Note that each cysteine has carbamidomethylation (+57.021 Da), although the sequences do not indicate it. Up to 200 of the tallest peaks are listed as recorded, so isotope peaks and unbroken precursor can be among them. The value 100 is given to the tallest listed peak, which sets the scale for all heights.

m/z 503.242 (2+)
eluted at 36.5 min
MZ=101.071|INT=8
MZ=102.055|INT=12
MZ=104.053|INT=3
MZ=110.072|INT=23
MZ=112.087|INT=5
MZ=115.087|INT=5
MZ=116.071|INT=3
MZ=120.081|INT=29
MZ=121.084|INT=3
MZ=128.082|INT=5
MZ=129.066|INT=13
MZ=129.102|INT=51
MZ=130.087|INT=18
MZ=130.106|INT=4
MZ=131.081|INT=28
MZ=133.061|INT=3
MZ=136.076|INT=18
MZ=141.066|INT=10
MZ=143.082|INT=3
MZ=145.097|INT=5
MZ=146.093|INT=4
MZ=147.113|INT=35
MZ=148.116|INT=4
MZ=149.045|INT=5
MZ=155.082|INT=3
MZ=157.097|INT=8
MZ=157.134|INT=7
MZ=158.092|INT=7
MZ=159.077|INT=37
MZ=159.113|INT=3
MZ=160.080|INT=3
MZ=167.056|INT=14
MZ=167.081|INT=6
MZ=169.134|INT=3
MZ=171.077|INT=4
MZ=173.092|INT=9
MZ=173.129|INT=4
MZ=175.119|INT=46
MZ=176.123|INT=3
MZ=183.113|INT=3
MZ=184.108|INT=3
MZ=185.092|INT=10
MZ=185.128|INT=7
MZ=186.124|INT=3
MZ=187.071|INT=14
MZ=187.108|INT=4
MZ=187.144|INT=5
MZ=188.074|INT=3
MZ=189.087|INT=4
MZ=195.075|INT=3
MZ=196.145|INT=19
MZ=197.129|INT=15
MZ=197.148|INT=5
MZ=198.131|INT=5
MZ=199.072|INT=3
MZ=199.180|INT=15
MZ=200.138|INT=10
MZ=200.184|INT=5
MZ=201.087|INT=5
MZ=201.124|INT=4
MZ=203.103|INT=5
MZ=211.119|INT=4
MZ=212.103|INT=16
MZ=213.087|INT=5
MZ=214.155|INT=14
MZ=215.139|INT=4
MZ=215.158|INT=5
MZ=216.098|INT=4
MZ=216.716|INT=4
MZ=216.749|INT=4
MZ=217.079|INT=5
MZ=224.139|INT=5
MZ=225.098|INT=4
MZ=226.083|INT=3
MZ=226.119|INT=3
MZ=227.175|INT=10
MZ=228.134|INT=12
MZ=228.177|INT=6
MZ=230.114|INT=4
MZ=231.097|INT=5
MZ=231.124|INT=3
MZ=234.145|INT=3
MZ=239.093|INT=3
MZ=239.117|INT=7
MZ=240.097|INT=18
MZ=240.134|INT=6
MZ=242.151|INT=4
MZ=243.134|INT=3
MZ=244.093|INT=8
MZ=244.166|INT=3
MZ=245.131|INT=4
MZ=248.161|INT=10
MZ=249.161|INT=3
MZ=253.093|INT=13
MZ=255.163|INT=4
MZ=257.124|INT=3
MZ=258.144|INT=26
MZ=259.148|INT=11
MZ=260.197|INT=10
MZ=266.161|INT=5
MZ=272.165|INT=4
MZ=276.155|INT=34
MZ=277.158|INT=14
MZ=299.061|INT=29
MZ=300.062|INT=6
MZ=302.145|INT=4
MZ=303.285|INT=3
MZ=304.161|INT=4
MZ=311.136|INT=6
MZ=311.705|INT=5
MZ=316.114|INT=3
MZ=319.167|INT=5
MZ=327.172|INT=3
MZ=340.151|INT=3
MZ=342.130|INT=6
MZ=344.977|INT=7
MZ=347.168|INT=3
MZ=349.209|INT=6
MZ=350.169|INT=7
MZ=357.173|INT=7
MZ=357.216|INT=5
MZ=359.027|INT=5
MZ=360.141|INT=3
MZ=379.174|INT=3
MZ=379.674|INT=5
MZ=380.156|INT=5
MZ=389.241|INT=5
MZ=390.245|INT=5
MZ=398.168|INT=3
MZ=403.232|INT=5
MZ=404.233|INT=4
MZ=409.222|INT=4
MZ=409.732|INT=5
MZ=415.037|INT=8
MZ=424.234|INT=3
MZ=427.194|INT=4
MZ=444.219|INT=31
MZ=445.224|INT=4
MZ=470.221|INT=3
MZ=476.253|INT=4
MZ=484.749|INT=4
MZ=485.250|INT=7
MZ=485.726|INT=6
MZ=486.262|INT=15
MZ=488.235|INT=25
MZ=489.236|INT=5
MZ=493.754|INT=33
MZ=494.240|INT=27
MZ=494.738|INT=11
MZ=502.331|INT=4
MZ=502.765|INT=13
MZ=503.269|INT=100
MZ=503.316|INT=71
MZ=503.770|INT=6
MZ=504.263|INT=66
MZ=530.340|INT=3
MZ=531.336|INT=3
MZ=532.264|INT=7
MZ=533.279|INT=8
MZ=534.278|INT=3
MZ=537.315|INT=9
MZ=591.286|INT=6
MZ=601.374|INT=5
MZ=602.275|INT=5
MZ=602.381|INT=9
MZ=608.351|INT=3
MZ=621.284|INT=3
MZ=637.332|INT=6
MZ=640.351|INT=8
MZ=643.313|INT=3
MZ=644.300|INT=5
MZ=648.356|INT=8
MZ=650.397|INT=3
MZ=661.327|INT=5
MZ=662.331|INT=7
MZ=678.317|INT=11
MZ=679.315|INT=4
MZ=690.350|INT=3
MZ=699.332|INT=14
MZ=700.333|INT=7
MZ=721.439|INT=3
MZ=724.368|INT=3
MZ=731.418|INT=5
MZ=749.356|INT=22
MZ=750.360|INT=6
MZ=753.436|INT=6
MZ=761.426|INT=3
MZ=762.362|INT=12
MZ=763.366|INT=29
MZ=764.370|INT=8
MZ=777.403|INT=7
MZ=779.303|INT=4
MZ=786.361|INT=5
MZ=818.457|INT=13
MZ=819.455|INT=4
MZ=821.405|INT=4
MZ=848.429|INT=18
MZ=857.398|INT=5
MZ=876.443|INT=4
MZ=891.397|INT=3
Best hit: QQASFPGDR (confident)
Formula: C42H64N14O15
Matched intensity: 14%
From protein: Neurofascin (NFASC, O94856)
Observed mass: 1004.469 Da
Fragment assignments: y1 +R at 175.119, y3 +GD at 347.168, y4 +P at 444.219, y5 +F at 591.286, y6 +S at 678.317, y7 +A at 749.356, b2 +QQ at 257.124, y1-NH3 at 158.092, y4-NH3 at 427.194, b2-H2O at 239.117, b2-NH3 at 240.097, b3-NH3 at 311.136, b4-NH3 at 398.168, a1 at 101.071, precursor-H2O 2+ at 494.240, immonium R-NH3 at 112.087, immonium F at 120.081, immonium F 13C at 121.084, y1 13C at 176.123, y4 13C at 445.224, precursor-H2O 2+ 13C at 494.738, y6 13C at 679.315, y7 13C at 750.360
Further peaks fit a co-eluting peptide: KHSAILASPNPDEK (3+), giving y1 at 147.113, b2 at 266.161, y2 at 276.155, y4 at 488.235, b5 at 537.315, y5 at 602.275, b6 at 650.397, y6 at 699.332, b7 at 721.439, y7 at 786.361, y8 at 857.398

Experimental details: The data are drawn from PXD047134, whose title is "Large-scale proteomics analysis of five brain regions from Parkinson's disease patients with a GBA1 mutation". Material from Homo sapiens was analysed. Sample details: material: brain tissue; clinical group: idiopathic Parkinson's disease. Digestion enzyme: trypsin. Measured on Q Exactive HF (HCD).